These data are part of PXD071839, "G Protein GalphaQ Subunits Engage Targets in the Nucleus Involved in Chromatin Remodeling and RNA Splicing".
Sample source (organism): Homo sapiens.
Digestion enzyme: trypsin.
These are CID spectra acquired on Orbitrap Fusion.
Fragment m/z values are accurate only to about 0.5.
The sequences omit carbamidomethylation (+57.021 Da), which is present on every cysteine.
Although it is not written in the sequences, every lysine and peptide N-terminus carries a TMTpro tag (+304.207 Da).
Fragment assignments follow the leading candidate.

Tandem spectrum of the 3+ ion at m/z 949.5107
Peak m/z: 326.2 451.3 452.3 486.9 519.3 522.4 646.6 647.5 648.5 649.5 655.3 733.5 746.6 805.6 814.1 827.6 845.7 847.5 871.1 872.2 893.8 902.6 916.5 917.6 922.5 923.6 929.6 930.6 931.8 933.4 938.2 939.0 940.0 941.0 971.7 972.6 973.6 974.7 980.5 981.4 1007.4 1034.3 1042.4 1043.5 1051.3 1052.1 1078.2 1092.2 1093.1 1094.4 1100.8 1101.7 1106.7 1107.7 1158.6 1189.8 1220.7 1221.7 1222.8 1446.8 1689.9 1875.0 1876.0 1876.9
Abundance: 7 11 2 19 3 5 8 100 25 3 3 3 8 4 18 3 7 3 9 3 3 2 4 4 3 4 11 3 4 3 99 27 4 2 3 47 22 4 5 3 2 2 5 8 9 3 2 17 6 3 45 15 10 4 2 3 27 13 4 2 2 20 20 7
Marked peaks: y1 +K at 451.3, y3 +PV at 647.5, y4 +V at 746.6, y6 +PE at 972.6, y6^2+ at 486.9, y7^2+ +A at 522.4, y12^2+ at 814.1, y13^2+ +N at 871.1, b2 +TL at 519.3, b4 +TL at 733.5, b5 +N at 847.5, b7 +CV at 1106.7, b8 +N at 1220.7, b10 +PE at 1446.8, b12 +NE at 1689.9, b12^2+ at 845.7, b13^2+ +N at 902.6, b14 +A at 1875.0, b14^2+ at 938.2, b16^2+ +PE at 1051.3, b17^2+ +V at 1100.8, b19-18^2+ at 1189.8, y1 isotope at 452.3, y3 isotope at 648.5, y6 isotope at 973.6, b7 isotope at 1107.7, b8 isotope at 1221.7, b14 isotope at 1876.0
Candidates, best first:
  TLTLNCVNPENENAPEVPVK - confident, 99%
Molecular formula: C111[13C]14H206N28[15N]4O40S; Calculated monoisotopic mass: 2845.5141 Da; Bond coverage: 12 of 19; Precursor neutral mass: 2845.510 Da; Order not fixed by the main ion series: T1-L2, T3-L4, C6-V7, P9-E10, N11-E12, P15-E16, P18-V19